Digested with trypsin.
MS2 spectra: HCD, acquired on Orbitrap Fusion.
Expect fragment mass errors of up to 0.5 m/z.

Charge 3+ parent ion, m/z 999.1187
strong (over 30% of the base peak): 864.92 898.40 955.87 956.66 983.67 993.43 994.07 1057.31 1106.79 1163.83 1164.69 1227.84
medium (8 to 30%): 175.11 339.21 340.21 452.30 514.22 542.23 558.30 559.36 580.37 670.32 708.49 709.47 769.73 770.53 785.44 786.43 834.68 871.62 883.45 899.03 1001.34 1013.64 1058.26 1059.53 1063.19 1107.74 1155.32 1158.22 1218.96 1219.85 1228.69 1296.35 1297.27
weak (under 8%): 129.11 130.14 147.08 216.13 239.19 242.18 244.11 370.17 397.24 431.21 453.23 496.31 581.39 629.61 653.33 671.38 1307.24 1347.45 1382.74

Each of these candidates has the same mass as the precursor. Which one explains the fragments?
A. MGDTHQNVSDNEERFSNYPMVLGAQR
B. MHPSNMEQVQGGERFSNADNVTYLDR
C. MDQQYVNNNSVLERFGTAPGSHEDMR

A, MGDTHQNVSDNEERFSNYPMVLGAQR. b and y ion matches: 20 for A, 10 for B and 4 for C.

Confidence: 99%
Ions assigned:
175.11,y(1)
216.13,y(4) 2+
431.21,y(4)
542.23,b(5)
653.33,b(6)-NH3
670.32,b(6)
671.38,b(6) iso1
785.44,b(20) 3+
834.68,y(14) 2+
871.62,y(8)
883.45,b(8)
898.40,y(23) 3+ or b(24) 3+
899.03,y(15) 2+
955.87,y(16) 2+ or y(25) 3+
993.43,prec-H2O 3+
1013.64,y(17) 2+
1057.31,y(18) 2+
1063.19,b(18) 2+
1106.79,y(19) 2+
1163.83,y(20) 2+
1227.84,y(21) 2+
1296.35,y(22) 2+
1382.74,y(12)